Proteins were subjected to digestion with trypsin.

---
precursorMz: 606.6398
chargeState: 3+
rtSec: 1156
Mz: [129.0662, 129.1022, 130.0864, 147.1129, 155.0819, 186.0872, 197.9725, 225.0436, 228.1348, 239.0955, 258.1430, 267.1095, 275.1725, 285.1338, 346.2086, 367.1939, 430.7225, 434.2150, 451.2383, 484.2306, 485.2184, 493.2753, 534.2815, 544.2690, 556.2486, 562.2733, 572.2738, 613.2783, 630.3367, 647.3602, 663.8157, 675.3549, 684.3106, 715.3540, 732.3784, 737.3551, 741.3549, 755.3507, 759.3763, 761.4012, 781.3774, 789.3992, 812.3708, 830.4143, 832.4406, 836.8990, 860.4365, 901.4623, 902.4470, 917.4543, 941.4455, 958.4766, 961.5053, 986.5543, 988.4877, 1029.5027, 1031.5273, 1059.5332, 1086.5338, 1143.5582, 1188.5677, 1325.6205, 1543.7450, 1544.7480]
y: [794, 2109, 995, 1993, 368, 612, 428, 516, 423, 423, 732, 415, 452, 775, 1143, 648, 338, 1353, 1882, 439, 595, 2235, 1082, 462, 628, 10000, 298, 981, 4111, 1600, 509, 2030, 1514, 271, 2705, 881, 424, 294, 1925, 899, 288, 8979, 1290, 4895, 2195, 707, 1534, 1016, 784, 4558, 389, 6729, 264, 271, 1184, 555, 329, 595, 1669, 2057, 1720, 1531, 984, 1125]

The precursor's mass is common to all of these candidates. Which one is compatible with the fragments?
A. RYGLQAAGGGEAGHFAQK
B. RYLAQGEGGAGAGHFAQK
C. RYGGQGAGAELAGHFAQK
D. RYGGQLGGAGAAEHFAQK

D
b and y ions matched to peaks: 8 for A, 8 for B, 10 for C and 27 for D.

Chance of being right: 99%
Ions assigned:
| m/z | ion |
|---|---|
| 129.0662 | GA internal |
| 129.1022 | y1-H2O |
| 130.0864 | y1-NH3 |
| 147.1129 | y1 |
| 186.0872 | GQ internal |
| 228.1348 | LGG internal |
| 258.1430 | y2-NH3 |
| 267.1095 | EH internal |
| 275.1725 | y2 |
| 285.1338 | HF internal |
| 346.2086 | y3 |
| 430.7225 | b9^2+ |
| 434.2150 | b4 |
| 451.2383 | y8^2+ |
| 484.2306 | HFAQ internal |
| 493.2753 | y4 |
| 534.2815 | a5 |
| 544.2690 | b5-H2O |
| 562.2733 | b5 |
| 572.2738 | y12^2+ |
| 630.3367 | y5 |
| 647.3602 | a6 |
| 675.3549 | b6 |
| 715.3540 | b7-NH3 |
| 732.3784 | b7 |
| 741.3549 | y6-H2O |
| 759.3763 | y6 |
| 761.4012 | a8 |
| 789.3992 | b8 |
| 830.4143 | y7 |
| 832.4406 | a9 |
| 860.4365 | b9 |
| 901.4623 | y8 |
| 917.4543 | b10 |
| 941.4455 | y9-NH3 |
| 958.4766 | y9 |
| 988.4877 | b11 |
| 1029.5027 | y10 |
| 1059.5332 | b12 |
| 1086.5338 | y11 |
| 1143.5582 | y12 |
| 1188.5677 | b13 |
| 1325.6205 | b14 |
| 1543.7450 | b16 |
| 1544.7480 | b16 M+1 |